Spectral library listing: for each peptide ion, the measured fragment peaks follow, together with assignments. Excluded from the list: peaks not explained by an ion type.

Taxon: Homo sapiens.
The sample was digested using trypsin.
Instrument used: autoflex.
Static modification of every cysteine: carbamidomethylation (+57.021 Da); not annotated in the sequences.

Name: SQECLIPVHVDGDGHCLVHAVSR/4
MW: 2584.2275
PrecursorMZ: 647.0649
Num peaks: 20
216.094 21 b2+
290.081 19 internal-EC
403.162 24 internal-ECL
516.249 22 internal-ECLI
553.595 23 y15+++
569.312 50 y5+
586.621 16 y16+++
618.250 13 b5+
618.971 100 y17+++
656.667 35 y18+++
668.384 24 y6+
711.826 21 y13++
712.329 30 y13++ isotope
747.695 17 y20+++
761.357 26 y14++
781.463 33 y7+
829.894 17 y15++
918.947 11 y17-H2O++
927.954 82 y17++
941.488 14 y8+
Assignment confidence: confident, 99%

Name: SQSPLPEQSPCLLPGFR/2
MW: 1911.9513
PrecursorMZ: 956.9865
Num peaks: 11
303.127 59 b3+
476.258 34 y4+
513.263 68 b5+
589.349 28 y5+
700.846 77 y12++
739.353 29 b7+
805.922 91 y14++
806.424 100 y14++ isotope
849.442 36 y15++
867.413 52 b8+
959.503 44 y8+
Assignment confidence: confident, 99%

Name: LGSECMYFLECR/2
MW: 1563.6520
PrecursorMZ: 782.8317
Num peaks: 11
290.078 15 internal-EC
335.145 26 y2+
464.190 36 y3+
519.217 18 a5+
547.216 20 b5+
577.272 30 y4+
724.341 91 y5+
773.817 31 precursor-H2O++
841.314 15 b7+
887.403 100 y6+
1018.436 17 y7+
Assignment confidence: confident, 99%